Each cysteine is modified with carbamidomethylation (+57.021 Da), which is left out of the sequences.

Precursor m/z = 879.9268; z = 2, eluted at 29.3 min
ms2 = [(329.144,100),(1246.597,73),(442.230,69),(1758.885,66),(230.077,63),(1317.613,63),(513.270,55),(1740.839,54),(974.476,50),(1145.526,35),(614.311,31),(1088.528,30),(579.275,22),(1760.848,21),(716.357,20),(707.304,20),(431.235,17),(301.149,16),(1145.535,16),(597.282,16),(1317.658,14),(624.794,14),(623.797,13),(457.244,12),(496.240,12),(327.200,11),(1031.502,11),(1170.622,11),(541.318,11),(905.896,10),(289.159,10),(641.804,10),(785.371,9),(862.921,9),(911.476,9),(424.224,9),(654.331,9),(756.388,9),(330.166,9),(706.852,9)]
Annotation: y2 +NR at 289.159; y4 +AA at 431.235; y6 +M(ox)E at 707.304; y9 +PGL at 974.476; y10 +G at 1031.502; y11 +G at 1088.528; y12 +G at 1145.535; y13 +T at 1246.597; y13^2+ at 623.797; y14 +A at 1317.613; b2 +DN at 230.077; b3 +V at 329.144; b4 +I at 442.230; b5 +A at 513.270; b6 +T at 614.311; b9 +GGG at 785.371; y15-18^2+ at 706.852; y16-18^2+ at 756.388; b4-18 at 424.224; b5-17 at 496.240; b6-17 at 597.282; a3 at 301.149; int(NVI) at 327.200
Peptide call: DNVIATGGGPGLM(ox)EAANR (very strong)
Precursor error: +1.4 ppm

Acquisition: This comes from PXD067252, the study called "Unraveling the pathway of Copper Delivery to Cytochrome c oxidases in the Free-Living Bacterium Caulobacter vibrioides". Sampled organism(s): Caulobacter vibrioides NA1000. Recorded for this sample: strain: NA1000; material: whole cells. The sample was digested using trypsin. Instrument = timsTOF Pro.